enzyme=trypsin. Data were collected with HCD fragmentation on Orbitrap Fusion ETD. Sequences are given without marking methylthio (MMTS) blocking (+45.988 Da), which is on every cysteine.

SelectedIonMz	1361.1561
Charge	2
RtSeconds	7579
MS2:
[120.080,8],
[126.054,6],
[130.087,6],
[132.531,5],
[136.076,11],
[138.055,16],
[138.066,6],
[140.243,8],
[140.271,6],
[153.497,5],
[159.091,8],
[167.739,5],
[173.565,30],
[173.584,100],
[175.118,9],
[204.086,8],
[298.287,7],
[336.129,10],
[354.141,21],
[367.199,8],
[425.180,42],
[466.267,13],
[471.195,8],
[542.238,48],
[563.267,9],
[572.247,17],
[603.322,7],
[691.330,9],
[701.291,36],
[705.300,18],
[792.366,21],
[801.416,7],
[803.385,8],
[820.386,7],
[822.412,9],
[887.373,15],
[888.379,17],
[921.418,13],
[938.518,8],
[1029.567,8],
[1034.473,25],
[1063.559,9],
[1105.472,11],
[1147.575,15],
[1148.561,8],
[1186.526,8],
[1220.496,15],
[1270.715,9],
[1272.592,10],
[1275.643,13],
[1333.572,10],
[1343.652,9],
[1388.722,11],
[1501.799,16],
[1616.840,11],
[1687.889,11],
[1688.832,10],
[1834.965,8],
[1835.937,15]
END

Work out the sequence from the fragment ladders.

The precursor at m/z 1361.1561, charge 2+, has a neutral mass of 2720.298 Da.

y series (read from the C-terminus; start 19.018, water plus a proton):
y1 175.118: +156.100 = R
y ion 563.267: +388.149 = residues left unassigned
y ion 691.330: +128.063 = Q
y ion 792.366: +101.036 = T
y ion 921.418: +129.052 = E
y ion 1147.575: +226.157 = possibly L/I + L/I
y ion 1275.643: +128.068 = Q
y ion 1388.722: +113.079 = L/I
y ion 1501.799: +113.077 = L/I
y ion 1616.840: +115.041 = D
y ion 1687.889: +71.049 = A
y ion 1834.965: +147.076 = F
Beyond the last y ion, up to the whole peptide (MH+): 886.34 = residues left unassigned

The b ladder begins at 1.007 (a proton) and is read from the N-terminus:
b ion 354.141: +353.134 = residues left unassigned
b ion 425.180: +71.039 = A
b ion 572.247: +147.067 = F
b ion 701.291: +129.044 = E
b ion 887.373: +186.082 = W
b ion 1105.472: +218.099 = maybe A + F; order not shown
b ion 1220.496: +115.024 = D
b ion 1333.572: +113.076 = L/I

That gives [353.134 Da]AFEWFADLLQ[226.157 Da]ETQ[388.149 Da]R; these steps do not settle the rest. Any L could be I.

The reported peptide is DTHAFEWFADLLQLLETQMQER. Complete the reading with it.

353.134 Da is DTH, whose residues add up to 353.134.
226.157 Da is LL, whose residues add up to 226.168.
388.149 Da is MQE, whose residues add up to 388.142.
The peptide's calculated mass is 2720.290 Da.

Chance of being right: 99%
Peak labels: [(175.118, "y_1"), (563.267, "y_4"), (691.330, "y_5"), (792.366, "y_6"), (921.418, "y_7"), (1147.575, "y_9"), (1275.643, "y_10"), (1388.722, "y_11"), (1501.799, "y_12"), (1616.840, "y_13"), (1687.889, "y_14"), (1834.965, "y_15"), (354.141, "b_3"), (425.180, "b_4"), (572.247, "b_5"), (701.291, "b_6"), (887.373, "b_7"), (1105.472, "b_9"), (1220.496, "b_10"), (1333.572, "b_11"), (336.129, "b_3-H2O"), (120.080, "imm. F"), (159.091, "imm. W"), (888.379, "b_7 M+1")]